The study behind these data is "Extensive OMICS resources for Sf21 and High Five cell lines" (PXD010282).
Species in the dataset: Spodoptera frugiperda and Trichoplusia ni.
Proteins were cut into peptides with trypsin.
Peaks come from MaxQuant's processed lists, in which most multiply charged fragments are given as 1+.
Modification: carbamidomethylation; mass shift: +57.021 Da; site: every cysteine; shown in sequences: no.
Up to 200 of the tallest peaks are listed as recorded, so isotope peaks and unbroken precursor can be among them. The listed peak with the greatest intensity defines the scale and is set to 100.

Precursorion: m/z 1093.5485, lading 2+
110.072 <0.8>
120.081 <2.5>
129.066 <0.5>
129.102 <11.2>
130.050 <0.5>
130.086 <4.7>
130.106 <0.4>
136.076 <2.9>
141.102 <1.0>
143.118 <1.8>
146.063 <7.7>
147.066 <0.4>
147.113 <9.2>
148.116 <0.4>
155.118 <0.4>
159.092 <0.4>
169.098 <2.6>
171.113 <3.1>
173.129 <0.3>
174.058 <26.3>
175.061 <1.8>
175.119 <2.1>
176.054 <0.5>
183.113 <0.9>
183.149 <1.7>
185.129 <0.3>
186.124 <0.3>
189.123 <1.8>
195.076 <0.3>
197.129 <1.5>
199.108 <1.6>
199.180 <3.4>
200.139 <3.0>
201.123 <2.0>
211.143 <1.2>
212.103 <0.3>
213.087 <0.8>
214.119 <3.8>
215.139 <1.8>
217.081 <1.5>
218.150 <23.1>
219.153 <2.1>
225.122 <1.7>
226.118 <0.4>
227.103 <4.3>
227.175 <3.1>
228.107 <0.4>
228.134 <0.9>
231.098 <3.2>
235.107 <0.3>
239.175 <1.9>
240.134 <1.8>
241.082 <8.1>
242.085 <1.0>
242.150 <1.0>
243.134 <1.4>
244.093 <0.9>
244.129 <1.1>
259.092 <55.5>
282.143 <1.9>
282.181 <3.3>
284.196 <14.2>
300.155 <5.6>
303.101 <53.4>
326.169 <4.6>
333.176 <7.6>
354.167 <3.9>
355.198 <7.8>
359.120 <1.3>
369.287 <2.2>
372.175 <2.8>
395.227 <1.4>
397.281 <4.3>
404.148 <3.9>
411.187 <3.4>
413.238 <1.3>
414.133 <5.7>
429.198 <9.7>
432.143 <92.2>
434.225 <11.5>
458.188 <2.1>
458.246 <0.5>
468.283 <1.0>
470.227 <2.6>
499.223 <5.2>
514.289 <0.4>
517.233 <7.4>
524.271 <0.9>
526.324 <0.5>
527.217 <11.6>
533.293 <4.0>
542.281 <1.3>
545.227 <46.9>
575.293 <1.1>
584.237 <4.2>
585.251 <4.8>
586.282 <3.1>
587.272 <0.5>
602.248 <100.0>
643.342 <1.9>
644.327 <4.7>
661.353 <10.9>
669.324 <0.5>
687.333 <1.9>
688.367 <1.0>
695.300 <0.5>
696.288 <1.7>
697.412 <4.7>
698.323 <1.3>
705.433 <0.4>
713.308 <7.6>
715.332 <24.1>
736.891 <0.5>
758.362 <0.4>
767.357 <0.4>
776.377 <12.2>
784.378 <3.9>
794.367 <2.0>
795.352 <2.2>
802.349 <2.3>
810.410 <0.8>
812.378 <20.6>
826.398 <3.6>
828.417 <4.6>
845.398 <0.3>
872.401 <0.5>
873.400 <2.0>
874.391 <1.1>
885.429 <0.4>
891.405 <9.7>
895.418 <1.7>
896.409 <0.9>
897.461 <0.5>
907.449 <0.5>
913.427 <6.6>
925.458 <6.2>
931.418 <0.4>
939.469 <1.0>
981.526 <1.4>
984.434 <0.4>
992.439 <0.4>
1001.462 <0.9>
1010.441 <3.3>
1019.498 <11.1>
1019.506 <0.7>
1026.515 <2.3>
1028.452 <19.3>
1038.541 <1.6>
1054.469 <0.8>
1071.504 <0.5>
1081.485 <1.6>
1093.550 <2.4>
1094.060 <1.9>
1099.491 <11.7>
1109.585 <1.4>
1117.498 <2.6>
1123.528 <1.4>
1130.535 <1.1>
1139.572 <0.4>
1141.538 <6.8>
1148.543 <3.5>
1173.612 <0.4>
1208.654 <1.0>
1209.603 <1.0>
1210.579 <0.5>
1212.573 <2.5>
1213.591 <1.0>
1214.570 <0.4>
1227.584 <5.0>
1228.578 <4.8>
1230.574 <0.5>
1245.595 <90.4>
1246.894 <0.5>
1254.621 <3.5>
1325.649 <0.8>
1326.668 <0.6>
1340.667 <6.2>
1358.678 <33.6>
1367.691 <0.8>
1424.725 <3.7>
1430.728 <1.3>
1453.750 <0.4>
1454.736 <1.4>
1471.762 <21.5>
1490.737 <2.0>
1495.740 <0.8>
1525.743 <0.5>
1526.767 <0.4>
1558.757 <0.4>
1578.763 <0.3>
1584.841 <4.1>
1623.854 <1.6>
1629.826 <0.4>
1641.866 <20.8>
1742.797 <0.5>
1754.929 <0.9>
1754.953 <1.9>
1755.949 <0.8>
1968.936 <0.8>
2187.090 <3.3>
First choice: (ac)-MEEIGIILPEKDDQVTDAK, probability 0.99
Modifications: acetylation on the N-terminus
Formula: C94H156N22O35S
Share of listed intensity explained: 81%
Cleavages seen: 18 of 18
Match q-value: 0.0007
Precursor neutral mass: 2185.082 Da
Order taken from the database: none
Peak assignments:
m/z 602.248: b5
m/z 432.143: b3
m/z 1245.595: y11
m/z 259.092: internal EE
m/z 303.101: b2
m/z 545.227: b4
m/z 1358.678: y12
m/z 174.058: b1
m/z 715.332: b6
m/z 218.150: y2
m/z 1471.762: y13
m/z 1641.866: y15
m/z 284.196: internal IGI
m/z 776.377: y7
m/z 527.217: b4-H2O
m/z 434.225: y4
m/z 129.102: y1-H2O
m/z 1019.498: y9
m/z 661.353: y6
m/z 429.198: internal EEIG
m/z 891.405: y8
m/z 147.113: y1
m/z 241.082: internal EE-H2O
m/z 355.198: internal PEK
m/z 146.063: a1
m/z 713.308: internal PEKDDQ
m/z 333.176: y3
m/z 517.233: a4
m/z 1340.667: y12-H2O
m/z 414.133: b3-H2O
m/z 300.155: internal EIG
m/z 1227.584: y11-H2O
m/z 585.251: internal PEKDD
m/z 1228.578: y11-H2O 13C
m/z 644.327: y6-NH3
m/z 130.086: y1-NH3
m/z 828.417: b7
m/z 227.103: internal PE
m/z 397.281: internal IGII
m/z 584.237: b5-H2O
m/z 1584.841: y14
m/z 533.293: y5
m/z 404.148: a3
m/z 354.167: internal EEI-H2O
m/z 1148.543: y10
m/z 199.180: internal II-CO
m/z 231.098: internal EE-CO
m/z 171.113: internal IG
m/z 227.175: internal II
m/z 200.139: y2-H2O
m/z 372.175: internal EEI
m/z 470.227: internal PEKD
m/z 1093.550: parent++
m/z 219.153: y2 13C
m/z 458.188: internal DDQV
m/z 873.400: y8-H2O
m/z 201.123: y2-NH3
m/z 1094.060: parent++ 13C
m/z 1754.953: y16
m/z 282.143: internal EIG-H2O
m/z 687.333: a6
m/z 643.342: y6-H2O
m/z 175.061: b1 13C
m/z 143.118: internal IG-CO
m/z 215.139: internal EI-CO
m/z 225.122: internal EI-H2O
m/z 183.149: internal LP-CO
m/z 199.108: internal PE-CO
m/z 1623.854: y15-H2O
m/z 217.081: internal TD
m/z 1454.736: y13-NH3
m/z 243.134: internal EI
m/z 359.120: internal DDQ
m/z 413.238: internal EIGI
m/z 211.143: internal LP
m/z 1130.535: y10-H2O
m/z 244.129: internal KD
m/z 242.085: internal EE-H2O 13C
m/z 468.283: internal LPEK
m/z 244.093: internal DQ
m/z 228.134: internal QV
m/z 810.410: b7-H2O
m/z 1755.949: y16 13C
m/z 1968.936: b17
m/z 1525.743: b13
m/z 130.106: y1-H2O 13C
m/z 147.066: a1 13C
m/z 1453.750: y13-H2O
m/z 148.116: y1 13C
m/z 228.107: internal PE 13C
m/z 758.362: y7-H2O